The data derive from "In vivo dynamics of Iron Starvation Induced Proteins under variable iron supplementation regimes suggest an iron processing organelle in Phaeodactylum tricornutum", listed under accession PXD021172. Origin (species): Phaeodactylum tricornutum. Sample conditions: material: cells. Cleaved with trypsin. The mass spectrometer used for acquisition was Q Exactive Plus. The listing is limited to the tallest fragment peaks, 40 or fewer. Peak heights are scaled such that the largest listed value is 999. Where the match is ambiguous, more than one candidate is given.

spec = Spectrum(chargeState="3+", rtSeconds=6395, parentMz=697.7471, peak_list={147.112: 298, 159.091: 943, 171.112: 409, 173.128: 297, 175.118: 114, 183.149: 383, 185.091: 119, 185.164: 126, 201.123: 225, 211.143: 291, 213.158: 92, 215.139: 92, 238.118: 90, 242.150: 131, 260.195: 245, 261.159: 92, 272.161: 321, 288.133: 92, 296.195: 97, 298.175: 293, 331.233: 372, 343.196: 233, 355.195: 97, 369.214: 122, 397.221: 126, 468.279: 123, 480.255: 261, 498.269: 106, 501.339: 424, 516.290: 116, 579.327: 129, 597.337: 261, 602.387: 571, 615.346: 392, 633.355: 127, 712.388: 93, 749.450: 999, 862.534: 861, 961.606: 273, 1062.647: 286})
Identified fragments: 147.112 = y1, 260.195 = y2, 331.233 = y3, 501.339 = y5, 602.387 = y6, 749.450 = y7, 862.534 = y8, 961.606 = y9, 1062.647 = y10, 171.112 = b2, 272.161 = b3, 633.355 = b6, 355.195 = b4-H2O, 468.279 = b5-H2O, 615.346 = b6-H2O, 712.388 = b7-H2O, 173.128 = TV-CO internal, 183.149 = PL-CO internal, 185.164 = VL-CO internal, 201.123 = TV internal, 211.143 = PL internal, 213.158 = VL internal, 215.139 = TL internal, 242.150 = GLA internal, 261.159 = LF internal, 288.133 = WT internal, 343.196 = TGLA internal, 397.221 = PLW internal, 498.269 = PLWT internal, 597.337 = PLWTV internal, 159.091 = imm. W
Top hit: VATTLFPLWTVLFTGLALK - 0.99
PTMs: none; Error: +0.7 ppm; Share of listed intensity explained: 87%; Cleavages seen: 12 of 18; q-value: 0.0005; From protein: Uncharacterized protein (PTTT1_LOCUS54890, A0A8J9TPM7); Protein positions: 7-25; Species: Phaeodactylum tricornutum; Residues the ladder does not order: V1-A2, T4-F6, P7-W9, G15-L16